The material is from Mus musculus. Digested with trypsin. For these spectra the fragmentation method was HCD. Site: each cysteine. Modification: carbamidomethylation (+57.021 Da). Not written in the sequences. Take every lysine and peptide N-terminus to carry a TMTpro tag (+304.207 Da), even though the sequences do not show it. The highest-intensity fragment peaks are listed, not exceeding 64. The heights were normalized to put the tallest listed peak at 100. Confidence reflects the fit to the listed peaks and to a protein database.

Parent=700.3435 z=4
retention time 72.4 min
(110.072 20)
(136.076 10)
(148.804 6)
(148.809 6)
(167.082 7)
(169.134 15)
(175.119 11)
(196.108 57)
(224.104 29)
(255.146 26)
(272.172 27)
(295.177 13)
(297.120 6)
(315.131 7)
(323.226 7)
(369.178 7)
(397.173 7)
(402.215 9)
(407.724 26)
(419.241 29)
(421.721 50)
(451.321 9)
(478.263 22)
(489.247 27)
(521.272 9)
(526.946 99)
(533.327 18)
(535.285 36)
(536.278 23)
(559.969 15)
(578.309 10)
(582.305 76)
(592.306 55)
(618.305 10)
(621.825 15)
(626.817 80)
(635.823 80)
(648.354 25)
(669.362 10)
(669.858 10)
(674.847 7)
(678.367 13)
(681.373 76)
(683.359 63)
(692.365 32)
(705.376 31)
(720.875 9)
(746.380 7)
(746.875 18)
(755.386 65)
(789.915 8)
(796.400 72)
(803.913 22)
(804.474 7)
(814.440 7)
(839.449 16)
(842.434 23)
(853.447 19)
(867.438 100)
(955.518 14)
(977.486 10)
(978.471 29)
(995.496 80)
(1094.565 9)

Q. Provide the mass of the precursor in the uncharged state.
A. Mass (neutral) 2797.345 Da, computed as (m/z − 1.00728) × 4.

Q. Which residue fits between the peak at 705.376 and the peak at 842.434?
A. The gap comes to 137.058. The residue that fits is histidine (H), residue mass 137.059.

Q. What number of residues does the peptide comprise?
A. The peptide has 22 residues.

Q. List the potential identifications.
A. LDDGHLNNSLGS[Phospho]PVQADVYFPR (near certain)

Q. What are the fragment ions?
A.
* 110.072 = imm. H
* 136.076 = imm. Y
* 175.119 = y1
* 255.146 = y2-NH3
* 272.172 = y2
* 315.131 = internal QAD
* 402.215 = y3-NH3
* 419.241 = y3
* 421.721 = b5++
* 478.263 = b6++
* 489.247 = y8-H2O++
* 533.327 = b2
* 535.285 = b7++
* 582.305 = y4
* 592.306 = b8++
* 626.817 = b9-H2O++
* 635.823 = b9++
* 648.354 = b3
* 681.373 = y5
* 683.359 = b10-H2O++
* 692.365 = b10++
* 705.376 = b4
* 720.875 = b11++
* 755.386 = b12-H3PO4++
* 796.400 = y6
* 803.913 = b13-H3PO4++
* 814.440 = a5
* 842.434 = b5
* 853.447 = b14-H3PO4++
* 867.438 = y7
* 955.518 = b6
* 977.486 = y8-H2O
* 978.471 = y8-NH3
* 995.496 = y8
* 1094.565 = y9

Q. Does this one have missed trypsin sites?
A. No site was missed.